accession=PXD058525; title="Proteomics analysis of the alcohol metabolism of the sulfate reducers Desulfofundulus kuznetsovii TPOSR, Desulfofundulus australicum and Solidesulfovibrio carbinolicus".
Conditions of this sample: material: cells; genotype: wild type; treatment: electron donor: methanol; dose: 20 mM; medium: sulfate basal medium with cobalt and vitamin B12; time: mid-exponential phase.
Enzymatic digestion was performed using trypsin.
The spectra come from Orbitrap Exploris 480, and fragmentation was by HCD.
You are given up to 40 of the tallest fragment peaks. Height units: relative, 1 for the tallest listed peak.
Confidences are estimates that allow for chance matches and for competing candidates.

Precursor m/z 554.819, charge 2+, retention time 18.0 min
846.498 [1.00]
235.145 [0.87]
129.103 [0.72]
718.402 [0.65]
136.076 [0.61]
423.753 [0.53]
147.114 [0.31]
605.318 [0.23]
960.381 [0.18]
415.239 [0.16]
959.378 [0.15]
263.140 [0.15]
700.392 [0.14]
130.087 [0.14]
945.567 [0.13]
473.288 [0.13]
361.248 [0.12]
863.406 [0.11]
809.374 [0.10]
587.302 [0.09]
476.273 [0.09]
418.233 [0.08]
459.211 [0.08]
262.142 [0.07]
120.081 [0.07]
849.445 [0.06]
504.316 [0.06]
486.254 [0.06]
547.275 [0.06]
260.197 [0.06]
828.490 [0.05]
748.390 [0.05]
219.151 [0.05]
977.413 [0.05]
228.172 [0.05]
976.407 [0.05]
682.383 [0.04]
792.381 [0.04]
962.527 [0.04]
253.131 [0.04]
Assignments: 147.114 = y1 | 260.197 = y2 | 361.248 = y3 | 476.273 = y4 | 605.318 = y5 | 718.402 = y6 | 846.498 = y7 | 423.753 = y7^2+ | 945.567 = y8 | 473.288 = y8^2+ | 263.140 = b2 | 504.316 = b4 | 748.390 = b6 | 849.445 = b7 | 962.527 = b8 | 129.103 = y1-H2O | 130.087 = y1-NH3 | 587.302 = y5-H2O | 700.392 = y6-H2O | 828.490 = y7-H2O | 415.239 = y7-NH3^2+ | 235.145 = a2 | 228.172 = int(VK) | 459.211 = int(LEDT) | 136.076 = imm Y
Possible sequences:
* YVKLEDTIK 99%
Formula: C51H85N11O16
Calculated mass: 1107.6176 Da
Backbone bonds with an ion: 8 of 8
Protein match: ATP synthase subunit beta (atpD, A0A4P6I4U9)
Order not shown by the fragments: none